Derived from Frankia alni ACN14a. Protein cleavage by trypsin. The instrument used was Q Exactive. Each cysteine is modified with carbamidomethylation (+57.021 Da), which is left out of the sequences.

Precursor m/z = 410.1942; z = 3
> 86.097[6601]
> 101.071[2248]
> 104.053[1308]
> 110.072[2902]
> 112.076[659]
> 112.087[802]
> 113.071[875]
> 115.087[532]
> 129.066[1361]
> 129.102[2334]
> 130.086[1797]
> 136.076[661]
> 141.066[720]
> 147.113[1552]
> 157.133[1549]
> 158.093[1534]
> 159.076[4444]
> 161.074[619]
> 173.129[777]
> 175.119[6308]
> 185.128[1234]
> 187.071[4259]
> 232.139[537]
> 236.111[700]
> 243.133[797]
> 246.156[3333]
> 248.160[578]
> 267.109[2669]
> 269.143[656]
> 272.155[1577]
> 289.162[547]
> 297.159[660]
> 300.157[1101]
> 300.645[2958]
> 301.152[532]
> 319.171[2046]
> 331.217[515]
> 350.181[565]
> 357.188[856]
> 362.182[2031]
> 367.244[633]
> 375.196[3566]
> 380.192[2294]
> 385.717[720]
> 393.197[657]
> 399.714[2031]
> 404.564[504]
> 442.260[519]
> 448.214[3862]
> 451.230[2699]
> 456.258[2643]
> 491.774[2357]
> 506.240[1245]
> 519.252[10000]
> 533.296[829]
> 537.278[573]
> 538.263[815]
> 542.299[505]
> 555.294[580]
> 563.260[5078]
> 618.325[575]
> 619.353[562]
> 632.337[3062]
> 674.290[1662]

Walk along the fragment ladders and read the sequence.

The precursor ion (m/z 410.1942, charge 3+) has a neutral mass of 1227.561 Da.

We read the y series from the C-terminus, starting from water plus a proton (19.018):
y1 175.119: +156.101 = R
y2 246.156: +71.037 = A
y3 375.196: +129.040 = E
y4 506.240: +131.044 = M
y5 563.260: +57.020 = G
Subtract the last y ion from the whole peptide (MH+): 665.31 = an unassigned stretch

From a start of one proton (1.007), the b ions read from the N-terminal end:
b2 267.109: +266.102 = perhaps E + H (order unknown)
b3 380.192: +113.083 = L/I
b4 451.230: +71.038 = A
b5 538.263: +87.033 = S

b 538.263 plus y 563.260 differs from the neutral mass plus two protons by 128.05 = Q

These singly charged ions give only part of the sequence: <266.102>LASQGMEAR. Read L as L or I.

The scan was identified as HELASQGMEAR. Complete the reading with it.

266.102 Da is HE, whose residues add up to 266.102.
The whole peptide comes to 1227.567 Da, against 1227.561 measured.

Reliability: 99%
Assignments:
86.10	imm(L/I)
101.07	imm(Q)
104.05	imm(M)
110.07	imm(H)
112.09	imm(R-NH3)
158.09	y1-NH3
175.12	y1
246.16	y2
267.11	b2
357.19	y3-H2O
362.18	b3-H2O
375.20	y3
380.19	b3
451.23	b4
506.24	y4
538.26	b5
563.26	y5
674.29	y6-NH3
Likely also present: DALAESGR (2+), giving b2 187.07, y2 232.14, b3 300.16, y3 319.17, y4 448.21, y5 519.25, y6 632.34